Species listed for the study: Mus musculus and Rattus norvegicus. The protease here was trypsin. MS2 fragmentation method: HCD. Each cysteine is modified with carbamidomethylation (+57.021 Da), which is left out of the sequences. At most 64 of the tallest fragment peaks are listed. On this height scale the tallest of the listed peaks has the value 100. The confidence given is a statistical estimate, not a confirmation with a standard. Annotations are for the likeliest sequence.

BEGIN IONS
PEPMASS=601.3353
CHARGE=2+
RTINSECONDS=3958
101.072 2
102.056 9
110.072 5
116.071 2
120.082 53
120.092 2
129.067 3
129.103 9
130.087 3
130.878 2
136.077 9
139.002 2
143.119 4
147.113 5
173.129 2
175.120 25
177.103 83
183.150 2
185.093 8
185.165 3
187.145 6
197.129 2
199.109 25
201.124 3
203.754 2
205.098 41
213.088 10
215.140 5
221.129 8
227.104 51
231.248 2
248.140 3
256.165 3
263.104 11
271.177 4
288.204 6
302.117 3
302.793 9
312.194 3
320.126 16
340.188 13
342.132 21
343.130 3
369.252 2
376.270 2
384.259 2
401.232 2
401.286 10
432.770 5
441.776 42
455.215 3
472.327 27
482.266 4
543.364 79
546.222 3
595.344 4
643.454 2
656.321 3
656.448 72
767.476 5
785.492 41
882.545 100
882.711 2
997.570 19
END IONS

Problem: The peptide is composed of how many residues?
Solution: The peptide is 11 residues long.

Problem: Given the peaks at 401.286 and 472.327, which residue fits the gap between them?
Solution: Observed difference: 71.041. Matching residue: alanine (A). Residue mass: 71.037.

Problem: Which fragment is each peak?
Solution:
175.120 → y1+
288.204 → y2+
401.286 → y3+
472.327 → y4+
543.364 → y5+
656.448 → y6+
785.492 → y7+
882.545 → y8+
441.776 → y8++
997.570 → y9+
205.098 → b2+
320.126 → b3+
546.222 → b5+
271.177 → y2-NH3+
384.259 → y3-NH3+
767.476 → y7-H2O+
432.770 → y8-H2O++
302.117 → b3-H2O+
177.103 → a2+
185.093 → int(DP-CO)
199.109 → int(PE-CO)
213.088 → int(DP)
227.104 → int(PE)
256.165 → int(IAA)
263.104 → int(FD)
340.188 → int(PEI)
342.132 → int(DPE)
369.252 → int(IAAL)
455.215 → int(DPEI)
482.266 → int(PEIAA)
595.344 → int(PEIAAL)
102.056 → imm. E
120.082 → imm. F

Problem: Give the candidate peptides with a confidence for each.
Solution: GFDPEIAALIR, probability 0.99

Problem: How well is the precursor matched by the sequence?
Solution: The error is +4.8 ppm, given a calculated m/z of 601.3324.